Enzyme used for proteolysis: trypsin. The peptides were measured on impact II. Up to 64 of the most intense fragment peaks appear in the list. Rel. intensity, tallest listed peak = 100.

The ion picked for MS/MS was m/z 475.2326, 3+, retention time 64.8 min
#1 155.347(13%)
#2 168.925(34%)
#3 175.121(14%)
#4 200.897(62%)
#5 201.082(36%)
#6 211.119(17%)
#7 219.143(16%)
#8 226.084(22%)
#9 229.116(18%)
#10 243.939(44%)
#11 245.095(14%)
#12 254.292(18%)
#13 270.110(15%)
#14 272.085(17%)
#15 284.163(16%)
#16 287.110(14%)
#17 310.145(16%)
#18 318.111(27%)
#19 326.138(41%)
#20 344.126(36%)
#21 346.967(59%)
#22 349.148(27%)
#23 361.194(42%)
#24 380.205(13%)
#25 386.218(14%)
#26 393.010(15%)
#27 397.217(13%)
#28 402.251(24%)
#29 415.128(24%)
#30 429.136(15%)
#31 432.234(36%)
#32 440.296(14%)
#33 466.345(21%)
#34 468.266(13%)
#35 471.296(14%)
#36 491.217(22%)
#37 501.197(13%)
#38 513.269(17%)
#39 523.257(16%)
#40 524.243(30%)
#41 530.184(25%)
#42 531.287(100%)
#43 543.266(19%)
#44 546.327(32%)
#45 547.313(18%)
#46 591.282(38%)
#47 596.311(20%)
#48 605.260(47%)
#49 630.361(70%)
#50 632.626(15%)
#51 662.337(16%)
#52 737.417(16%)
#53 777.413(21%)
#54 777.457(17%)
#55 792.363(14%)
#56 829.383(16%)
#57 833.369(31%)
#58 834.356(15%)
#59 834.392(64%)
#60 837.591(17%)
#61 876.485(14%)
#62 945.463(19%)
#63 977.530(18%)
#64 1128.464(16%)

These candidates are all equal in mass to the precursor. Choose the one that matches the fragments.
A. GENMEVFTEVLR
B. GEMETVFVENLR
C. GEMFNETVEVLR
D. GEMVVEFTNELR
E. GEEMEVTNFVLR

B, GEMETVFVENLR. Matched b and y ions per candidate: 1 for A, 8 for B, 2 for C, 4 for D and 2 for E.

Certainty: 0.99
Peak labels:
m/z 175.121: y1
m/z 402.251: y3
m/z 531.287: y4
m/z 630.361: y5
m/z 777.413: y6
m/z 876.485: y7
m/z 977.530: y8
m/z 318.111: b3
m/z 513.269: y4-H2O
m/z 380.205: y6-H2O^2
m/z 429.136: b4-H2O
m/z 530.184: b5-H2O